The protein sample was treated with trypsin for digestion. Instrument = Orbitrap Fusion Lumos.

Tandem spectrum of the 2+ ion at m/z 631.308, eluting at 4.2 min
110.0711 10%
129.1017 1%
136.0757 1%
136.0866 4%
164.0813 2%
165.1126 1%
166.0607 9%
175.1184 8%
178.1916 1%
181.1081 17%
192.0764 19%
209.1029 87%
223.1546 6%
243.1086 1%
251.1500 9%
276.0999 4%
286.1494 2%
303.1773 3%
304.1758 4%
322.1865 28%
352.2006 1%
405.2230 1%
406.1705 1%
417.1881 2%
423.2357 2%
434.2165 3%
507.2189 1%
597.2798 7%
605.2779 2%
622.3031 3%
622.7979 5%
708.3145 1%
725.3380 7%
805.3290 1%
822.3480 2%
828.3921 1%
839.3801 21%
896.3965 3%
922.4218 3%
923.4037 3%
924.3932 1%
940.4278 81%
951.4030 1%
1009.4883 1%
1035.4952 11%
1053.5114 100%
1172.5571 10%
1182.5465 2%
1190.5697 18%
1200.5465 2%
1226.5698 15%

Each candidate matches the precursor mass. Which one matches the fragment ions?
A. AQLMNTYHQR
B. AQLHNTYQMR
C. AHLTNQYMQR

C.

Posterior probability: 99%
Ion assignments:
m/z 175.1184: y1
m/z 303.1773: y2
m/z 434.2165: y3
m/z 597.2798: y4
m/z 725.3380: y5
m/z 839.3801: y6
m/z 940.4278: y7
m/z 1053.5114: y8
m/z 1190.5697: y9
m/z 209.1029: b2
m/z 322.1865: b3
m/z 423.2357: b4
m/z 828.3921: b7
m/z 286.1494: y2-NH3
m/z 417.1881: y3-NH3
m/z 708.3145: y5-NH3
m/z 822.3480: y6-NH3
m/z 922.4218: y7-H2O
m/z 923.4037: y7-NH3
m/z 1035.4952: y8-H2O
m/z 1172.5571: y9-H2O
m/z 304.1758: b3-H2O
m/z 405.2230: b4-H2O
m/z 181.1081: a2
m/z 622.3031: p-H2O 2+
m/z 622.7979: p-NH3 2+
m/z 223.1546: int HL-CO
m/z 243.1086: int NQ
m/z 251.1500: int HL
m/z 406.1705: int NQY
m/z 507.2189: int TNQY
m/z 110.0711: imm H
m/z 136.0757: imm Y